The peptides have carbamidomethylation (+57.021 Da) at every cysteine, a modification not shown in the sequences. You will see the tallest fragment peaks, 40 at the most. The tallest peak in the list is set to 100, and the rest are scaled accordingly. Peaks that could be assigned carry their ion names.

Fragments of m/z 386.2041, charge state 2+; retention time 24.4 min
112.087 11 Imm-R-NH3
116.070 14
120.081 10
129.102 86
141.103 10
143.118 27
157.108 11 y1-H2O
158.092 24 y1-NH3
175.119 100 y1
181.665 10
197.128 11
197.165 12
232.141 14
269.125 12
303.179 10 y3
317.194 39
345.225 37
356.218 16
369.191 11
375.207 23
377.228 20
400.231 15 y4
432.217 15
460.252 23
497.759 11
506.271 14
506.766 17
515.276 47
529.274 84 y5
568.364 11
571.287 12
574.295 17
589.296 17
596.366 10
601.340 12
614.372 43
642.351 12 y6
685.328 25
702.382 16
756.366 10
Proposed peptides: {"EIEPGAR": 0.98}
Modifications: none
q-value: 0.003
Protein's organism: Mycobacterium tuberculosis
Stretches of unproven order: G5-A6

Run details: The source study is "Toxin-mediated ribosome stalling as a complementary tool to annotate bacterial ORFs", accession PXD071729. The specimen is from Mycobacterium tuberculosis H37Rv. Protein cleavage by trypsin. Run on Orbitrap Eclipse.